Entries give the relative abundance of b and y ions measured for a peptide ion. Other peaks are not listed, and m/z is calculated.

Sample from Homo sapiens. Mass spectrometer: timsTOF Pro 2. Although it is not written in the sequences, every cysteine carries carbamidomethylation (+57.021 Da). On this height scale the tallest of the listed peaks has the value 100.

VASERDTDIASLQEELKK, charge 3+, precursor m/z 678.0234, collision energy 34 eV
388.292	76	y3
437.699	87	b8^2+
487.779	100	y8^2+
517.334	53	y4
646.377	73	y5
745.391	33	y13^2+
758.368	60	b14^2+
774.436	87	y6
874.390	23	b8
887.520	48	y7
931.479	92	y16^2+
943.479	70	b17^2+
974.552	60	y8
987.474	57	b9
1045.589	60	y9
1058.511	28	b10
1145.543	96	b11
1386.686	51	b13

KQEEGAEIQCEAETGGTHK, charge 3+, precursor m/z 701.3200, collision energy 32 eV
385.219	68	y3
442.241	66	y4
443.219	73	b8^2+
499.262	43	y5
507.249	79	b9^2+
545.235	77	y10^2+
600.310	49	y6
609.264	89	y11^2+
643.305	61	b6
687.304	34	b12^2+
729.353	25	y7
765.846	99	y14^2+
772.347	60	b7
794.357	100	y15^2+
800.390	35	y8
802.349	66	b14^2+
885.431	54	b8
929.432	18	y9
978.424	38	b18^2+
1013.490	57	b9
1089.463	45	y10
1173.521	27	b10

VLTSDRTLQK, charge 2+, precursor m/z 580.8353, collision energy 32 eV
275.171	88	y2
489.303	57	y4
645.404	65	y5
760.431	92	y6
773.415	100	b7
847.463	80	y7
886.499	17	b8
948.511	87	y8
1014.558	73	b9
1061.595	97	y9

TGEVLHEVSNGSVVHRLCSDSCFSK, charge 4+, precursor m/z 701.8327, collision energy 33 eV
288.119	76	b3
500.271	54	b5
562.273	50	b11^2+
628.276	38	y5
637.330	48	b6
655.323	100	b13^2+
698.808	86	y11^2+
748.343	71	y12^2+
797.877	69	y13^2+
865.441	49	b8
869.904	69	y15^2+
926.925	74	y16^2+
970.441	54	y17^2+
1084.497	59	y19^2+
1132.540	38	b21^2+